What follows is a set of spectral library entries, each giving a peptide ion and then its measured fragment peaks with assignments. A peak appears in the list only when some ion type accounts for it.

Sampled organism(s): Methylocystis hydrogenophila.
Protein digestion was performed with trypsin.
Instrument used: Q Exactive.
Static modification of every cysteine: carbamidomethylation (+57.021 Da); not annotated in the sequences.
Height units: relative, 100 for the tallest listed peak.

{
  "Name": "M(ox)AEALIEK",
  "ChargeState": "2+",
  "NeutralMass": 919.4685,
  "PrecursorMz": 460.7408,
  "masses": [84.045, 84.081, 86.097, 102.055, 129.103, 130.086, 147.113, 155.082, 191.085, 219.080, 258.145, 276.156, 348.124, 389.239, 428.742, 502.324, 573.361, 581.329, 702.403, 773.443],
  "heights": [11, 29, 82, 20, 40, 24, 53, 10, 47, 23, 20, 25, 9, 23, 100, 15, 23, 8, 28, 15],
  "ion": ["imm E-H2O", "imm K-NH3", "imm L/I", "imm E", "y1-H2O", "y1-NH3", "y1", "b2-CH4SO", "a2", "b2", "y2-H2O", "y2", "b3", "y3", "p-CH4SO++", "y4", "y5", "b6-CH4SO", "y6", "y7"]
}
ID confidence: very strong, 99%

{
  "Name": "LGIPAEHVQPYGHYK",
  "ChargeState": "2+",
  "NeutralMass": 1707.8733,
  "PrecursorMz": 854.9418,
  "masses": [136.076, 147.112, 169.097, 298.140, 310.177, 435.199, 447.237, 504.257, 534.267, 564.785, 618.266, 629.306, 629.807, 662.324, 664.823, 700.362, 704.348, 713.349, 718.389, 764.372, 769.891, 798.402, 817.458, 846.433, 875.405, 892.431, 945.516, 991.497, 1128.559, 1257.596, 1262.664, 1328.633, 1425.689],
  "heights": [4, 3, 5, 9, 13, 9, 5, 7, 10, 9, 3, 4, 4, 13, 5, 6, 9, 100, 6, 36, 6, 4, 7, 5, 15, 10, 12, 14, 16, 6, 4, 6, 24],
  "ion": ["imm Y", "y1", "int. PA", "int. PAE", "y2", "int. PAEH", "y3", "y4", "int. PAEHV", "y9++", "int. PYGHY", "y10++", "y10++ M+1", "int. PAEHVQ", "y11++", "b13++", "y12-H2O++", "y12++", "b7", "y6", "y13++", "y14++", "b8", "p-NH3++", "y7-NH3", "y7", "b9", "y8", "y9", "y10", "b12", "y11", "y12"]
}
ID confidence: very strong, 99%

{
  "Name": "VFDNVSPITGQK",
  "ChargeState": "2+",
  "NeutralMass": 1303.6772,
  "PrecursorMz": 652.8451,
  "masses": [120.081, 129.102, 130.086, 147.113, 186.124, 214.119, 219.149, 230.077, 235.109, 247.144, 263.103, 275.171, 329.146, 332.193, 362.171, 377.146, 433.240, 448.218, 459.186, 476.214, 546.324, 547.289, 558.257, 575.282, 643.378, 712.400, 713.382, 730.409, 829.478, 926.496, 943.520, 1041.524, 1058.547, 1205.619],
  "heights": [70, 4, 3, 6, 4, 4, 79, 13, 3, 27, 7, 4, 8, 15, 12, 14, 30, 9, 5, 17, 3, 5, 5, 10, 57, 5, 4, 100, 19, 3, 19, 10, 58, 6],
  "ion": ["imm F", "y1-H2O", "y1-NH3", "y1", "int. NV-CO", "int. NV", "a2", "int. DN", "int. FD-CO", "b2", "int. FD", "y2", "int. DNV", "y3", "b3", "int. FDN", "y4", "a4", "b4-NH3", "b4", "y5", "a5", "b5-NH3", "b5", "y6", "y7-H2O", "y7-NH3", "y7", "y8", "y9-NH3", "y9", "y10-NH3", "y10", "y11"]
}
ID confidence: very strong, 99%